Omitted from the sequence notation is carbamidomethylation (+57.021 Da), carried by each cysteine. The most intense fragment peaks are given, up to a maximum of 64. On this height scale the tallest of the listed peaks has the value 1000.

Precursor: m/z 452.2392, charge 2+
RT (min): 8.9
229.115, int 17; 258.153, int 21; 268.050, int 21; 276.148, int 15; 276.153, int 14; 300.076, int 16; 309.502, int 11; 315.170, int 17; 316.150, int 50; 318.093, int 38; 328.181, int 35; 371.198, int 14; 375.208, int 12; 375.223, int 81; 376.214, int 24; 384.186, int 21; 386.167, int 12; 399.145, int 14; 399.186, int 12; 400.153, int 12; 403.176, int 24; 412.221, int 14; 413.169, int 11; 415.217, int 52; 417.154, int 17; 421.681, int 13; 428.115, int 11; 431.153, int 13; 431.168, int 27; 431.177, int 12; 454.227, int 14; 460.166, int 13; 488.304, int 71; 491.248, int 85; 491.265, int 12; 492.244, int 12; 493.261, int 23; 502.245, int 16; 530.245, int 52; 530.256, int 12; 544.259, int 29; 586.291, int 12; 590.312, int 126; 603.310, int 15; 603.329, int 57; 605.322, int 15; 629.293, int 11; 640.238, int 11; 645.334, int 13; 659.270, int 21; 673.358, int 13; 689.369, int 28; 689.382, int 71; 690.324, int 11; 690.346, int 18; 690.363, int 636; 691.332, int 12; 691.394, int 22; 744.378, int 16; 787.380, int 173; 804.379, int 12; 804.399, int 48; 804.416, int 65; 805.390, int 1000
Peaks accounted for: 491.248 y5 | 590.312 y6 | 689.382 y7 | 804.416 y8 | 787.380 y8-17
Ranking:
#1 VDVVGDTAK, probability 99%
Chemical formula: C38H66N10O15; Backbone bonds with an ion: 4 of 8; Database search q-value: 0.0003; Protein's organism: Caulobacter vibrioides; Measured neutral mass: 902.464 Da
Probable second peptide in the scan: VDSDIVEK, 2+, precursor 452.73. Ions: 276.153 y2 | 375.223 y3 | 530.245 b5 | 690.363 y6 | 805.390 y7

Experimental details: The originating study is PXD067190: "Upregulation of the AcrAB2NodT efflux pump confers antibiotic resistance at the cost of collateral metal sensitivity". The sample material stems from Caulobacter vibrioides. The study asks what physiological cost comes from constitutive upregulation of the AcrAB2NodT efflux pump in a Caulobacter vibrioides tipR deletion mutant, which is sensitive to copper and other transition metals. Whole-cell proteomes of exponential-phase cultures, treated with copper for one hour, were analysed by LC-MS/MS. Sample conditions: material: whole cells (total protein fraction). Proteins were proteolysed with trypsin. Instrument: timsTOF Pro.